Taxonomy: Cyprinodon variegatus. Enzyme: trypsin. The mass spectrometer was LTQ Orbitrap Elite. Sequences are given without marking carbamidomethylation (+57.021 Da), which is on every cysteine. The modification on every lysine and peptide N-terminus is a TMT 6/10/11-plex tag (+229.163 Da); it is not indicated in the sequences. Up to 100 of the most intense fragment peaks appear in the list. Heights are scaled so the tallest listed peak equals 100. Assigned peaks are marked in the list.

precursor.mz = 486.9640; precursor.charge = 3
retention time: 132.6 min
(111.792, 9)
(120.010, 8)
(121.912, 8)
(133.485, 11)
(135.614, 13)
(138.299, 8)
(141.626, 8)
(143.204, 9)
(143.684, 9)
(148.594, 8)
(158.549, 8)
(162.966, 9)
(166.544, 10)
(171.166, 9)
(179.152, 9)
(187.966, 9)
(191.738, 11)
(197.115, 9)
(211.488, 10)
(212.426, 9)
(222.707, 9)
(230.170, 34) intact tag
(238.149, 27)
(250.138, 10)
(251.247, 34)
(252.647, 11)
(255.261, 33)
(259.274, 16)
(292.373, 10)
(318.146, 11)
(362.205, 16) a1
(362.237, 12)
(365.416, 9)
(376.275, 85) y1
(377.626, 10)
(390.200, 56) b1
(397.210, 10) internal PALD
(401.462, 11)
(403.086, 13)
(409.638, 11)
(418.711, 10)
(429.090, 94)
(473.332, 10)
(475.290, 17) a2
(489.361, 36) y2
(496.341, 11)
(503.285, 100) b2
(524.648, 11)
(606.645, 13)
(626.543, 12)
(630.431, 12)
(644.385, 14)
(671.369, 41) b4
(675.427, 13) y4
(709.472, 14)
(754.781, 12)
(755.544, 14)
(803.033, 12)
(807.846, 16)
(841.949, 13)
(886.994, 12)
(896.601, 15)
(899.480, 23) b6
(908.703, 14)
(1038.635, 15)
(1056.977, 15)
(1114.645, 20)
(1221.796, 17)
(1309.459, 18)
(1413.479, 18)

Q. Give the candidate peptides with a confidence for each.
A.
  CIPALDALK 99%

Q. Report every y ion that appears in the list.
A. y1, y2 and y4.

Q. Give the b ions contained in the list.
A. b1, b2, b4 and b6.

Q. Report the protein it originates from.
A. 60 kDa heat shock protein, mitochondrial (A0A3Q2DP15), residues 447 to 455; the same sequence is also encoded elsewhere (other genes: 1).

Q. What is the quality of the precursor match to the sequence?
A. Error +1.4 ppm vs. calculated m/z 486.9633.